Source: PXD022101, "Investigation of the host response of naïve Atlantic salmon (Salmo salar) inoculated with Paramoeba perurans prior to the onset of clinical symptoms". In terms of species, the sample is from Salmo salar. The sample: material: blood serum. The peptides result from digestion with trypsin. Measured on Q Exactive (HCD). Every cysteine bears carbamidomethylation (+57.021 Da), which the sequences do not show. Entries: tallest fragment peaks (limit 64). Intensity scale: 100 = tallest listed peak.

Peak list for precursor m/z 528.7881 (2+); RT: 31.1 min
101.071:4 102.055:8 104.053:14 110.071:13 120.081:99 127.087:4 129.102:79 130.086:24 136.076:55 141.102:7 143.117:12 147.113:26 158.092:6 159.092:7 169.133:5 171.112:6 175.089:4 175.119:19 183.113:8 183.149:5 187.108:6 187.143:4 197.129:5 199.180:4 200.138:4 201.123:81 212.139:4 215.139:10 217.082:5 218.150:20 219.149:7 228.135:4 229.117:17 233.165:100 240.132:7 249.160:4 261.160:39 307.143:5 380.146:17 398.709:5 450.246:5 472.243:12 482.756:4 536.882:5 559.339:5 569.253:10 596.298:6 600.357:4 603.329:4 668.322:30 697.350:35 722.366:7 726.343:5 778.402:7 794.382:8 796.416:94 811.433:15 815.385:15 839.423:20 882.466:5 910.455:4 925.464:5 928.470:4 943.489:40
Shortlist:
#1 LFVTNLEAK and a sodium ion in place of a proton (+21.982 Da), position not fixed by the fragments | 90%
Protein: Complement C3 (LOC106569365, A0A1S3LZ12); Taxon: Salmo salar
Peak identities:
imm F 120.081
y1-H2O 129.102
y1-NH3 130.086
y1 147.113
y2-H2O 200.138
y2-NH3 201.123
y2 218.150
internal NL 228.135
a2 233.165
b2 261.160
y7++ 398.709
y8++ 472.243
y5 596.298
y6 697.350
y7-H2O 778.402
y7 796.416
a7 811.433
b7 839.423
a8 882.466
b8 910.455
y8-H2O 925.464
y8 943.489